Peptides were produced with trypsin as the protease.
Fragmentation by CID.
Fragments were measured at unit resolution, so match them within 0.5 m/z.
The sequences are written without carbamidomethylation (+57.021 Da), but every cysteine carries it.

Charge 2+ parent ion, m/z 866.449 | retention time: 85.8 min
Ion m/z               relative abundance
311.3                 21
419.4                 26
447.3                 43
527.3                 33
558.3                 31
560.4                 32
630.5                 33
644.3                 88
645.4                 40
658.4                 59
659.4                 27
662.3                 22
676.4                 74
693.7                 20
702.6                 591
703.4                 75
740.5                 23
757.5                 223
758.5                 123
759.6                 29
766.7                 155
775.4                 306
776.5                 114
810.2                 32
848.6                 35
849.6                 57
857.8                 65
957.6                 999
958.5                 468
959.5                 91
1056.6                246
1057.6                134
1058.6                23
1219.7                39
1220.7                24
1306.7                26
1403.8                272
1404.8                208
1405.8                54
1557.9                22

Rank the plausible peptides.
ISQPSYVPTEQDVLR (prob. 0.99)

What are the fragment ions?
311.3 b3-H2O, 630.5 y5, 658.4 b6-H2O, 676.4 b6, 702.6 y12++, 757.5 b7-H2O or y13-H2O++, 766.7 y13++, 775.4 b7, 776.5 b7 13C, 810.2 y14++, 957.6 y8, 958.5 y8 13C, 1056.6 y9, 1057.6 y9 13C, 1219.7 y10, 1220.7 y10 13C, 1306.7 y11, 1403.8 y12, 1404.8 y12 13C, 1557.9 b14

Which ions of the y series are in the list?
y5, y8, y9, y10, y11, y12, y13 and y14.

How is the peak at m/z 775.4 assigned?
You are looking at b7 at m/z 775.4, which corresponds to the first 7 residues (ISQPSYV), charge 1+.